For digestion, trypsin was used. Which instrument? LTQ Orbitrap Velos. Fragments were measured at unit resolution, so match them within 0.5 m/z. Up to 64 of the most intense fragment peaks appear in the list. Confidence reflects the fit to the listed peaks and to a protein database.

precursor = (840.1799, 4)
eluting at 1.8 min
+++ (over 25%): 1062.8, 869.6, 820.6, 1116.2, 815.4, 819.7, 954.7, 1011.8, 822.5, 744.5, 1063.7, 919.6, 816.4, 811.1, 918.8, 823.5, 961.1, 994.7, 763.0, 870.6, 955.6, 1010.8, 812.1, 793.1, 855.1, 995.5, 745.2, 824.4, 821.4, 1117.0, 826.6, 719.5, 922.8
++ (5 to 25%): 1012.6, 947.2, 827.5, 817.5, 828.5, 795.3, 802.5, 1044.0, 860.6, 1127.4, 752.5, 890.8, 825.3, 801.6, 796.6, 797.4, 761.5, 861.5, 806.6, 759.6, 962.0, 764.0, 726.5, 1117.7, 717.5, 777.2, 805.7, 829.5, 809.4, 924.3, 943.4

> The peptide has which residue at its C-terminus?
Arginine, symbol R.

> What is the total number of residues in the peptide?
It has 31 residues.

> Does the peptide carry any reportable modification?
Yes: oxidation on M4.

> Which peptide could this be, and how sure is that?
ATGM(+15.99)TDSDFGKPIIAVVNSFTQFVPGHVHLR
Chance of being right: 0.99
Alternatives: nothing close

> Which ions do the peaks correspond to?
761.5 (b15^2); 795.3 (b8); 811.1 (b16^2); 815.4 (y7); 860.6 (b17^2 or y15-18^2); 869.6 (y15^2); 924.3 (b9-18); 954.7 (y17^2); 961.1 (b19^2 or y26^3); 1062.8 (y29^3); 1116.2 (y20^2); 1127.4 (b11)

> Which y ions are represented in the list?
y7, y15, y17, y20 and y29.

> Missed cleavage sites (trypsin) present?
No, none.